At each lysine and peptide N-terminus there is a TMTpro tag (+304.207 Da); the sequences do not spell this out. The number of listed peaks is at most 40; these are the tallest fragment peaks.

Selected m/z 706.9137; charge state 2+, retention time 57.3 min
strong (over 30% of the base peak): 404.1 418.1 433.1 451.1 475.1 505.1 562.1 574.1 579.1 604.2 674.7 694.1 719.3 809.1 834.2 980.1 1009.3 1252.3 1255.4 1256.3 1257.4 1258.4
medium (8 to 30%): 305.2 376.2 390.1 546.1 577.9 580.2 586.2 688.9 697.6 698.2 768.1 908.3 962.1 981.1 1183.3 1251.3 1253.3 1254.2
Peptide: VTVN(deam)DQK (99%)
Monoisotopic mass: 1411.8168 Da; Precursor mass error: -2.8 ppm; Share of listed intensity explained: 55%; Backbone bonds with an ion: 6 of 6; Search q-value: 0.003
Fragment assignments: 376.2 is a_1; 404.1 is b_1; 433.1 is y_1-18; 451.1 is y_1; 505.1 is b_2; 579.1 is y_2; 580.2 is y_2 M+1; 586.2 is b_3-18; 604.2 is b_3; 694.1 is y_3; 697.6 is prec-18(2+); 719.3 is b_4; 809.1 is y_4; 834.2 is b_5; 908.3 is y_5; 1009.3 is y_6

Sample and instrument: Organism of origin: Bacillus phage SPO1. Experimental condition: material: phage-infected cell lysate; extract: soluble protein after heat treatment (PISA); multiplexed conditions: buffer control, 3′3′-cGAMP 200 µM, 3′3′-cGG 200 µM; heat gradient 48–58 °C. Proteolytic enzyme: trypsin. The spectra come from Orbitrap Eclipse, and fragmentation was by CID. Low-resolution MS/MS; allow 0.5 m/z on fragment masses.